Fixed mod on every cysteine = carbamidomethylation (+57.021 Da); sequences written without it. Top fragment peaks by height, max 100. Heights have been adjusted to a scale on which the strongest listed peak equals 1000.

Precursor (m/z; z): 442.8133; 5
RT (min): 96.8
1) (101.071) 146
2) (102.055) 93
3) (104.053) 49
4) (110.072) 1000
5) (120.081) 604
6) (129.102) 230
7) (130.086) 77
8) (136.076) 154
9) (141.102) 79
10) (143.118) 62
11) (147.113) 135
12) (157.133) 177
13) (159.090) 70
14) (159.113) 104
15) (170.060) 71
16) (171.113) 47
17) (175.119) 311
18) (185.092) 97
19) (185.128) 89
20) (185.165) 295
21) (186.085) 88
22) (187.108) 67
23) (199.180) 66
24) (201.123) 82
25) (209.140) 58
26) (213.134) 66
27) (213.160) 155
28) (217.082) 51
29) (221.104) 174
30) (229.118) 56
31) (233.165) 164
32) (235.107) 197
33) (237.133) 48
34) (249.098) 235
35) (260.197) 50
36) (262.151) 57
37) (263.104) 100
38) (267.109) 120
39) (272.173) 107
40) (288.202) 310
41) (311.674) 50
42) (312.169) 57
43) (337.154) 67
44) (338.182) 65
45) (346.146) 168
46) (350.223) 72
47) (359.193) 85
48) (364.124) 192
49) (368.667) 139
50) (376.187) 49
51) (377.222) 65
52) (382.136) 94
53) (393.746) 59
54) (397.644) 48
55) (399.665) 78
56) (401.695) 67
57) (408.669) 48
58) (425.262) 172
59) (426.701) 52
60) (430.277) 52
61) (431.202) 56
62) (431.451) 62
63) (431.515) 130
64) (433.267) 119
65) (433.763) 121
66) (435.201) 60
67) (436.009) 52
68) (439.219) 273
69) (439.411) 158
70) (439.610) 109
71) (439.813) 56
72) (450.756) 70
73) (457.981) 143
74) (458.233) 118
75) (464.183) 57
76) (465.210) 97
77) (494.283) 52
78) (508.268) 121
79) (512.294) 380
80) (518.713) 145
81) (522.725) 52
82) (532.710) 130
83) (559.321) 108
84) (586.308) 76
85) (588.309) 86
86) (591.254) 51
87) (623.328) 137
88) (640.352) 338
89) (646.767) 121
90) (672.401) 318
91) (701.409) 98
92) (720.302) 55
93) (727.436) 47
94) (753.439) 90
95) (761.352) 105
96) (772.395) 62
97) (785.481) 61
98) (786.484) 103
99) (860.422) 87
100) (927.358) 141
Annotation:
175.119  y1
288.202  y2
425.262  y3
213.134  y3^2+
512.294  y4
640.352  y5
753.439  y6
377.222  y6^2+
450.756  y7^2+
508.268  y8^2+
267.109  b2
382.136  b3
408.669  b6^2+
494.283  y4-18
623.328  y5-17
311.674  y5-18^2+
312.169  y5-17^2+
249.098  b2-18
364.124  b3-18
399.665  b6-18^2+
927.358  b7-18
464.183  b7-18^2+
532.710  b8-18^2+
646.767  b10-18^2+
720.302  b11-18^2+
102.055  a1
439.411  parent-17^5+
201.123  int(LD-28)
229.118  int(LD)
235.107  int(DF-28)
263.104  int(DF)
338.182  int(SHL)
376.187  int(LDF)
435.201  int(DYR)
101.071  imm. Q
110.072  imm. H
120.081  imm. F
136.076  imm. Y
439.610  parent-17^5+ isotope
439.813  parent-17^5+ 2nd isotope
First choice: EHDYRDEHLDFIQSHLR
Confidence: 99%
Could also be: none found
Formula: C96H140N30O31
Monoisotopic mass: 2209.0301 Da
Precursor error: +0.0 ppm
Species: Homo sapiens
Observed mass: 2209.030 Da
Stretches of unproven order: E1-H2, Y4-D6, E7-L9

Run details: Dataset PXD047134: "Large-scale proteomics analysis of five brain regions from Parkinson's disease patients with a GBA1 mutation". The sample was sourced from Homo sapiens. Experimental condition: material: brain tissue; clinical group: idiopathic Parkinson's disease. The protease used was trypsin. For these measurements the instrument was Q Exactive HF and fragmentation was done by HCD.